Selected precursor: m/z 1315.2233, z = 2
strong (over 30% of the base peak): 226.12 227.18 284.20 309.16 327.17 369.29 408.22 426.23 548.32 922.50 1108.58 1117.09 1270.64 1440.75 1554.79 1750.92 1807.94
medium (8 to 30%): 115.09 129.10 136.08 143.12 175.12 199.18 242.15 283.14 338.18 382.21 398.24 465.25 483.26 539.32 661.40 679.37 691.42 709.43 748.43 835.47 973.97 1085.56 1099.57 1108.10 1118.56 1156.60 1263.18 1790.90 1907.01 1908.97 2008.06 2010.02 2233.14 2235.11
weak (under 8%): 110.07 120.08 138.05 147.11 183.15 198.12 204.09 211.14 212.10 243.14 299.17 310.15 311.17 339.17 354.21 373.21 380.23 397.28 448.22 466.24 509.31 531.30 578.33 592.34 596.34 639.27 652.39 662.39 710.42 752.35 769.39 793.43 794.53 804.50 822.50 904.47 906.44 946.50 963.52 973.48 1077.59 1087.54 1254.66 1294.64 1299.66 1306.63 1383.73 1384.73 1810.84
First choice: LLGIPQTVGPVNGINAYSSSLPLYR, probability 99%
Elemental formula: C120H193N31O35
Mass error: +1.7 ppm
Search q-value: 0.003
Source protein: 56 kDa early-staged encapsulation-inducing protein (enp-2, Q9Y1W6)
Position in protein: 525-549
Precursor neutral mass: 2628.432 Da
Peptide ends: one end was not made by the enzyme
Peaks accounted for: 175.12 y1 +R | 338.18 y2 +Y | 548.32 y4 +PL | 661.40 y5 +L | 748.43 y6 +S | 835.47 y7 +S | 922.50 y8 +S | 1085.56 y9 +Y | 1156.60 y10 +A | 1270.64 y11 +N | 1383.73 y12 +I | 1440.75 y13 +G | 1554.79 y14 +N | 1750.92 y16 +PV | 1807.94 y17 +G | 904.47 y17++ | 1907.01 y18 +V | 2008.06 y19 +T | 2233.14 y21 +PQ | 1117.09 y21++ | 227.18 b2 +LL | 284.20 b3 +G | 397.28 b4 +I | 822.50 b8 | 531.30 y4-NH3 | 769.39 y14-NH3++ | 1790.90 y17-NH3 | 1108.58 y21-NH3++ | 804.50 b8-H2O | 199.18 a2 | 369.29 a4 | 183.15 int(IP-CO) | 198.12 int(PQ-CO) | 211.14 int(IP) | 226.12 int(PQ) | 299.17 int(INA) | 309.16 int(PQT-H2O) | 311.17 int(PVN) | 327.17 int(PQT) | 426.23 int(PQTV) | 136.08 Imm-Y | 1384.73 y12 isotope

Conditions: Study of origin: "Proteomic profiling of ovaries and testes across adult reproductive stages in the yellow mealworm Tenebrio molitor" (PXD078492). The biological source of the sample is Tenebrio molitor. Conditions of this sample: material: ovary; time: 1 days post-eclosion. Protein digestion was performed with trypsin. Instrument: Q Exactive HF; fragmentation: HCD.